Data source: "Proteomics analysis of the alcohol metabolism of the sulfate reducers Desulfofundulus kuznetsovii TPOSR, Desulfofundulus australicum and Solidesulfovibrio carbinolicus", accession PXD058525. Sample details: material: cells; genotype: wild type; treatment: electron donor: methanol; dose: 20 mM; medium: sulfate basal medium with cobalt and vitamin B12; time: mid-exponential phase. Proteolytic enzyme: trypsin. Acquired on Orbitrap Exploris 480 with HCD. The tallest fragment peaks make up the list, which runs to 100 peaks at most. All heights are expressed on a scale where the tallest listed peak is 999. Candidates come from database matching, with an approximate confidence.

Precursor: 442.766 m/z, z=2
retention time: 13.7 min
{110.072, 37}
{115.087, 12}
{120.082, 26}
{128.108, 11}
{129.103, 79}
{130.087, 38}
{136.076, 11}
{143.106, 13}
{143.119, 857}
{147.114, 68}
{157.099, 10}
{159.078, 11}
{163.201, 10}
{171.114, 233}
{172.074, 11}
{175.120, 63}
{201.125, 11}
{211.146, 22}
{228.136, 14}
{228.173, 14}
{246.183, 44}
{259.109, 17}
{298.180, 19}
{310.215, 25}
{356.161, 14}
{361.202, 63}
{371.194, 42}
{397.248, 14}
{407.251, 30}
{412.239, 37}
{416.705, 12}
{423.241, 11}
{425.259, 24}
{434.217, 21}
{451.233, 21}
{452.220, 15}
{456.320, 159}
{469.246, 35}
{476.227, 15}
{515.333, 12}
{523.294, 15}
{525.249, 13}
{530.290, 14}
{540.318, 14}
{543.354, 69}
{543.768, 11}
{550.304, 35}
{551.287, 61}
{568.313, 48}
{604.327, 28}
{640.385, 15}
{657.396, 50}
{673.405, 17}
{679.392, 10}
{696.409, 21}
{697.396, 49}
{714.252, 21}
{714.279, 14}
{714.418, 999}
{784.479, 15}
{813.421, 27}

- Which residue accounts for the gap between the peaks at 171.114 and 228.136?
  Subtraction gives 57.022, which matches the residue mass of glycine (G) (57.021).

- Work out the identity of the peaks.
  y7+ at 714.42; a2+ at 143.12; b2+ at 171.11; y4+ at 456.32; y1-H2O+ at 129.10; y5+ at 543.35; y1+ at 147.11; y6+ at 657.40; y7-NH3+ at 697.40; y2+ at 246.18; y1-NH3+ at 130.09; y8++ at 407.25; int(PLV) at 310.22; int(PL) at 211.15; y7-H2O+ at 696.41; int(SPL) at 298.18; y2-H2O+ at 228.17; int(SPLV) at 397.25; b3+ at 228.14; int(GNSP) at 356.16; int(GN) at 172.07; int(VG) at 157.10

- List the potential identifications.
  AVGNSPLVK
Probability correct: 99%

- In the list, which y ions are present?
  y1, y2, y4, y5, y6, y7 and y8.

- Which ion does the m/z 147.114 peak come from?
  m/z 147.114: y1+, the last residue (K), charge 1+.

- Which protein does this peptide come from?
  Arginine biosynthesis bifunctional protein ArgJ (argJ, A0A4P6HY75, Solidesulfovibrio carbinolicus), residues 297 to 305.